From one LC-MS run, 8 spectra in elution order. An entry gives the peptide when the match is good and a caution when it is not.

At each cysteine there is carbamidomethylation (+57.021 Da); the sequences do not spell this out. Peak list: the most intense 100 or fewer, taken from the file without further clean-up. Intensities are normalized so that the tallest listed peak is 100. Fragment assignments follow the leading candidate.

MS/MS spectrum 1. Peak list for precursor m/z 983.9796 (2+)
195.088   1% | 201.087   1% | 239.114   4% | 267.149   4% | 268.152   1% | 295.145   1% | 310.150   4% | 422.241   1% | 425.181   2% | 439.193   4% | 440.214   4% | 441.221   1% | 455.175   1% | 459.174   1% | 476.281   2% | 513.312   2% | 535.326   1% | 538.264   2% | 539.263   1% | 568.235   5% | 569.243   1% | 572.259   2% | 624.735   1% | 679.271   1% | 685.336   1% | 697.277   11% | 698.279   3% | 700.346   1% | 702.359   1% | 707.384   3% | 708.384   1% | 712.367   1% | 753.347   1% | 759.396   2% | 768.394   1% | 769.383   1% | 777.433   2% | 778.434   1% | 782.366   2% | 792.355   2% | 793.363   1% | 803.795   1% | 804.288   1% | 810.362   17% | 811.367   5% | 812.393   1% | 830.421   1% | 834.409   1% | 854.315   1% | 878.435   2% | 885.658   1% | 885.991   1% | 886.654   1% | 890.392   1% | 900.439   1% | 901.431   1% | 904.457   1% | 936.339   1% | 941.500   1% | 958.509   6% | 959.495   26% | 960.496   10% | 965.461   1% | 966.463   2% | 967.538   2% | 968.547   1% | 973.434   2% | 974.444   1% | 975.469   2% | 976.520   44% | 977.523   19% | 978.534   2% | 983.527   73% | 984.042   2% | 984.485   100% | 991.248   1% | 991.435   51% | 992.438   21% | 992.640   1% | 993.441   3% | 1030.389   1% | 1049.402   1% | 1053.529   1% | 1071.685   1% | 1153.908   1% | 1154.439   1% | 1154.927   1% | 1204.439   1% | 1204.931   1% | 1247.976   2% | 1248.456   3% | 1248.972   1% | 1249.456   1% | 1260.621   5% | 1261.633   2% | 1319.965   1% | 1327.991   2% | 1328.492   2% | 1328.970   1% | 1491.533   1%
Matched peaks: no ion series assigned
Candidate peptides: no confident match

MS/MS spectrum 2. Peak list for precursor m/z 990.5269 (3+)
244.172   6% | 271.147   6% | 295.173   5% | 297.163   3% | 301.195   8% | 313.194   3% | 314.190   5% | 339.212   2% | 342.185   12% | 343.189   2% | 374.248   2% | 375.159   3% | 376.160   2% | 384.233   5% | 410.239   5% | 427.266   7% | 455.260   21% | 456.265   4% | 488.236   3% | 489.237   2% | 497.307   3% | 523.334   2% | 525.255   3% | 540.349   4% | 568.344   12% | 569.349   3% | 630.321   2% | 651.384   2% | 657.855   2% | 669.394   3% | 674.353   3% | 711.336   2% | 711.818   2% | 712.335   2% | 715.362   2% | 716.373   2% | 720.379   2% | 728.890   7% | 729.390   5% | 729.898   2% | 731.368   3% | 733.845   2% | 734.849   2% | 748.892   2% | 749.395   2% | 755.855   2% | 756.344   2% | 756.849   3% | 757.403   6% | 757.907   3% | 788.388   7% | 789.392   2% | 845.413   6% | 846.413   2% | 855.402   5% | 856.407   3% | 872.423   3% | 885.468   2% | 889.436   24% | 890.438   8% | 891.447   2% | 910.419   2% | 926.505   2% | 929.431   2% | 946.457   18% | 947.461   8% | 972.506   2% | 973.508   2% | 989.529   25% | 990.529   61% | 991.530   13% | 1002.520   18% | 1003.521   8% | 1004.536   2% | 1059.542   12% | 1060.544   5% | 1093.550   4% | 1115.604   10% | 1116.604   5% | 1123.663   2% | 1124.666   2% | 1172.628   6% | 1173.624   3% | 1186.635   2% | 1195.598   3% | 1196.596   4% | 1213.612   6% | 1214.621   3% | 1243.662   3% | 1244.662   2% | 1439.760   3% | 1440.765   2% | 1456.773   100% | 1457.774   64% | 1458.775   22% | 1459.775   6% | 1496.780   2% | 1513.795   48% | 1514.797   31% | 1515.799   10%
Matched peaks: no ion series assigned
Candidate peptides: not identified

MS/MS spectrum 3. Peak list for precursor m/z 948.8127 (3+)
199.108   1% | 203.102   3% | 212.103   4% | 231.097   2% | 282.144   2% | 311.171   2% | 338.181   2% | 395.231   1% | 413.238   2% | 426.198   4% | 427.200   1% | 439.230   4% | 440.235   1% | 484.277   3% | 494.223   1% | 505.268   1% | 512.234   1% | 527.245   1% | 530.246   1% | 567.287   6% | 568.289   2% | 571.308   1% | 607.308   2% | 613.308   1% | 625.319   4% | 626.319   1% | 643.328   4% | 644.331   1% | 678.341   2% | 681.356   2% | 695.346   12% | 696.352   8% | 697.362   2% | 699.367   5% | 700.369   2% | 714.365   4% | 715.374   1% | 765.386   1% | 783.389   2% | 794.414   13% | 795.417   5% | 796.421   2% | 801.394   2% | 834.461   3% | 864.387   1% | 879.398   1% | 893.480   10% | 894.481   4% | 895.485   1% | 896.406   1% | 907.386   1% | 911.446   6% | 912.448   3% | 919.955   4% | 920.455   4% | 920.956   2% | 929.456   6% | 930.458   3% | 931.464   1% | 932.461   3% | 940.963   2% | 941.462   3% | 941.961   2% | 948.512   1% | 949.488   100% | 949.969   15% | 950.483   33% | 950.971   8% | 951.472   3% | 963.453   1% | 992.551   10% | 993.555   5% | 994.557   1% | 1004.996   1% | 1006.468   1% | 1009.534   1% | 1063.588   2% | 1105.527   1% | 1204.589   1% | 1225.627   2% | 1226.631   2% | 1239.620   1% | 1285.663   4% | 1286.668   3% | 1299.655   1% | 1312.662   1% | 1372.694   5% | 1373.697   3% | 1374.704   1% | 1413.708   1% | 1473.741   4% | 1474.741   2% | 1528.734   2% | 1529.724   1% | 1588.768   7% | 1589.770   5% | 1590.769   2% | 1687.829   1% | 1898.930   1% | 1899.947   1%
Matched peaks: no ion series assigned
Candidate peptides: no reliable match

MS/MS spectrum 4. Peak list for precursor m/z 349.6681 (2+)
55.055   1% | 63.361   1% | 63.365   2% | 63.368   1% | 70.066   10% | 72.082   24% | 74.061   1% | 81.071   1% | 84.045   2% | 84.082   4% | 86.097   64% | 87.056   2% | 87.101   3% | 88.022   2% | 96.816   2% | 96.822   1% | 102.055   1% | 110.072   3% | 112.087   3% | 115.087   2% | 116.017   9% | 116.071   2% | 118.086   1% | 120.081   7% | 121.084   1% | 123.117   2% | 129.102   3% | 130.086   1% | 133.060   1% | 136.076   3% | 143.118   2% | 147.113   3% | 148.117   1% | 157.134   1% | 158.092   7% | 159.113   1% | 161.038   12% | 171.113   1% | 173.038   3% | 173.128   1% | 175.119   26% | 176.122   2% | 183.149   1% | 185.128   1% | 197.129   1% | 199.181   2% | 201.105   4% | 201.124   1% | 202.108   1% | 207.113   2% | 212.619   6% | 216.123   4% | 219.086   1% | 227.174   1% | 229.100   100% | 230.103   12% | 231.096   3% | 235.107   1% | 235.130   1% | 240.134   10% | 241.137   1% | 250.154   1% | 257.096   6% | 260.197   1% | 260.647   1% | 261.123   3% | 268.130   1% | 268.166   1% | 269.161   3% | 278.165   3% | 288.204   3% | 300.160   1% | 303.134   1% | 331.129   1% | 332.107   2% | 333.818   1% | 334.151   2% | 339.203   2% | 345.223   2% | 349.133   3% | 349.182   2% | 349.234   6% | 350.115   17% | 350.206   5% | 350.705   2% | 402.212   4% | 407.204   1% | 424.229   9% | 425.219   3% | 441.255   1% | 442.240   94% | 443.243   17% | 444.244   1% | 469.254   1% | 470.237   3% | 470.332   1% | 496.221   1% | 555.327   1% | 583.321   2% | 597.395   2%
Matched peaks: no ion series assigned
Candidate peptides: not identified

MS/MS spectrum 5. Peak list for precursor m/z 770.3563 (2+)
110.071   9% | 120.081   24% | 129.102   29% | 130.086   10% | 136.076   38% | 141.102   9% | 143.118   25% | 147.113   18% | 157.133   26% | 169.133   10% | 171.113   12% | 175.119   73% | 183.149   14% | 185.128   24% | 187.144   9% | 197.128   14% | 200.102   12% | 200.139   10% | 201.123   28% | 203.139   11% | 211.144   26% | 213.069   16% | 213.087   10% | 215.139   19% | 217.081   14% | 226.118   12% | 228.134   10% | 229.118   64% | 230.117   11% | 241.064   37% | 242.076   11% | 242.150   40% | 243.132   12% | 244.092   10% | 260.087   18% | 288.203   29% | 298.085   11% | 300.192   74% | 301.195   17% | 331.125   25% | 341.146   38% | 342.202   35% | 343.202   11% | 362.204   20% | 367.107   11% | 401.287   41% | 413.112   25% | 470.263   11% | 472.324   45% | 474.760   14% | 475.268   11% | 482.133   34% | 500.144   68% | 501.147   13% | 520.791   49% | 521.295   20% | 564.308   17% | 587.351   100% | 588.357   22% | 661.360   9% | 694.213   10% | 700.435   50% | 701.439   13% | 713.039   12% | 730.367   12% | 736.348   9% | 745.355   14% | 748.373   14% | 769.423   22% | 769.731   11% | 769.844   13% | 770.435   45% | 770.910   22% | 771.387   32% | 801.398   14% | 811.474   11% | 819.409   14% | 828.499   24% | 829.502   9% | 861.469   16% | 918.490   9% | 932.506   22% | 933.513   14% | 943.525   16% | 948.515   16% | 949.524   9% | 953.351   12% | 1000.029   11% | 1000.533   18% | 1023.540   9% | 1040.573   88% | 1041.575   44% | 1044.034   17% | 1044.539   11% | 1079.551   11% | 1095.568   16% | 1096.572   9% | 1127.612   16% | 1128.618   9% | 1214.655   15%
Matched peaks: no ion series assigned
Candidate peptides: no confident match

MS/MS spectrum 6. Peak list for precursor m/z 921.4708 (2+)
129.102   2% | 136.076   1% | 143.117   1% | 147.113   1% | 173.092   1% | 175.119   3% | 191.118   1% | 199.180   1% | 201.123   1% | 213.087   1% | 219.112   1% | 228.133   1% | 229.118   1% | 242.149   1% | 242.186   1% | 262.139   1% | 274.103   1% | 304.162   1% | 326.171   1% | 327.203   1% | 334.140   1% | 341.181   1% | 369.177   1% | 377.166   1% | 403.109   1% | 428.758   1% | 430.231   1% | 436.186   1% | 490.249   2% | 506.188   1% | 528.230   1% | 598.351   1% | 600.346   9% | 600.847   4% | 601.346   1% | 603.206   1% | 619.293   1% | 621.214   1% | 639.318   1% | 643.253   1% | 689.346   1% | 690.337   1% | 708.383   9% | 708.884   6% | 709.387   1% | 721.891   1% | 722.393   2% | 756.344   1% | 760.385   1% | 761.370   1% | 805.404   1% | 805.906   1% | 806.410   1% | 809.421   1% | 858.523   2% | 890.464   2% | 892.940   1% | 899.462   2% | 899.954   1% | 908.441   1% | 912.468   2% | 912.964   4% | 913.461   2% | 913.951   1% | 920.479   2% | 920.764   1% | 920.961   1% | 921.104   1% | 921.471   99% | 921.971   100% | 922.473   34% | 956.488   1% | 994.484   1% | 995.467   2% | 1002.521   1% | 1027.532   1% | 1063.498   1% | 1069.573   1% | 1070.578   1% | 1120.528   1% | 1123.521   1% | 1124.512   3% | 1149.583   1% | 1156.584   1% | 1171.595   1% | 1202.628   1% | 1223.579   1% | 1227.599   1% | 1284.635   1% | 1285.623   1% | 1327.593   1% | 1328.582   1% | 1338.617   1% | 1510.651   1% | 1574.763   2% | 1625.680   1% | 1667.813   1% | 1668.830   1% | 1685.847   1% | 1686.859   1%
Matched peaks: no ion series assigned
Candidate peptides: no peptide assigned

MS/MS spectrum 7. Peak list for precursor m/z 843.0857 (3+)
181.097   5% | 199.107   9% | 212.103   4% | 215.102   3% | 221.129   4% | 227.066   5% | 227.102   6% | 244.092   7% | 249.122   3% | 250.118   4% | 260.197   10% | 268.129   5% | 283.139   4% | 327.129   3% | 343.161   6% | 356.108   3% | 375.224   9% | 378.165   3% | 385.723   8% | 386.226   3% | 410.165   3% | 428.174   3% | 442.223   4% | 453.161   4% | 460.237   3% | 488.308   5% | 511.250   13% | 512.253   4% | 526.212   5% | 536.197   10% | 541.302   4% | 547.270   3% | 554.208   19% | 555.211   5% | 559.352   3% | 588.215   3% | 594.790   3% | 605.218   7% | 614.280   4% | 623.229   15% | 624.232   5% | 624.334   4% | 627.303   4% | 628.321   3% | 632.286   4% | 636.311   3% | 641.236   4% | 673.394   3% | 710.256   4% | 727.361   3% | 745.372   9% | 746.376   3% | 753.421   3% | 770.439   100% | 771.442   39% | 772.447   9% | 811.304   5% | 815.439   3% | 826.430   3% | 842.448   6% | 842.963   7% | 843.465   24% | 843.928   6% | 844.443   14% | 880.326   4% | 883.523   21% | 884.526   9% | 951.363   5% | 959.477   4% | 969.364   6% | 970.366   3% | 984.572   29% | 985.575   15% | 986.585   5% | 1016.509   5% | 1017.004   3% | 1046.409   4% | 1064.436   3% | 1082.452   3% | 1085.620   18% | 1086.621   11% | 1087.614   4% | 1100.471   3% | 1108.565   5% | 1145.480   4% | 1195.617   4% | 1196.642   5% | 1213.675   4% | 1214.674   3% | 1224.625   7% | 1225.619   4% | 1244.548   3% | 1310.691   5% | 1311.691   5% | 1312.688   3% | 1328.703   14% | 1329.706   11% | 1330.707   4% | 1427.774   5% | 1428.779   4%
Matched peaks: no ion series assigned
Candidate peptides: unassigned

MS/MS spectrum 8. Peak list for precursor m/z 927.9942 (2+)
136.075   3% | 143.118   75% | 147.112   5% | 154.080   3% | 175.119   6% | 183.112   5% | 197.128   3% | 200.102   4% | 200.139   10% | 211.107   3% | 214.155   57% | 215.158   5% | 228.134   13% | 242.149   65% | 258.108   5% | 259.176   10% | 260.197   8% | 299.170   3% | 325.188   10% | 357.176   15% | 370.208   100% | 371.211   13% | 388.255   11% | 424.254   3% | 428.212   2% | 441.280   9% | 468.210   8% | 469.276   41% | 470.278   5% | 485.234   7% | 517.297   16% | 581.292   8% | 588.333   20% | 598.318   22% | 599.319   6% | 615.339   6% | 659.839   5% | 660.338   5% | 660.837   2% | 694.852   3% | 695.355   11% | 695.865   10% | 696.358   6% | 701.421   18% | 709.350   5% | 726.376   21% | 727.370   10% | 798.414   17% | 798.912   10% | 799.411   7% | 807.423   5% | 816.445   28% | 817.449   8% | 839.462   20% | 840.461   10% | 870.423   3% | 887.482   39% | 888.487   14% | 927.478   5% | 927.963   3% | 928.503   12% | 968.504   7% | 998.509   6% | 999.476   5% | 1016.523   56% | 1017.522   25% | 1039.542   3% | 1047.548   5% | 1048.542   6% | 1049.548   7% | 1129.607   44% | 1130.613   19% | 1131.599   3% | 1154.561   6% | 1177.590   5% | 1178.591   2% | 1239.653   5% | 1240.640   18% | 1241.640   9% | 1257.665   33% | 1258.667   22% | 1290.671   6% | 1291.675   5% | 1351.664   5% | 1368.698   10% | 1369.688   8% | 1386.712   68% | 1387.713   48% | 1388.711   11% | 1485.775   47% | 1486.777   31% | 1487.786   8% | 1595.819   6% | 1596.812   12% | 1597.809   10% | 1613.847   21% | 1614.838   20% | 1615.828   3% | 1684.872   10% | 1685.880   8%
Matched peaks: no ion series assigned
Candidate peptides: unidentified

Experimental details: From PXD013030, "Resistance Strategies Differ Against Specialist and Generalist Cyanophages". Conditions of this sample: organism: Synechococcus; treatment: uninfected. The proteins were cleaved with trypsin. Acquired on Q Exactive with HCD.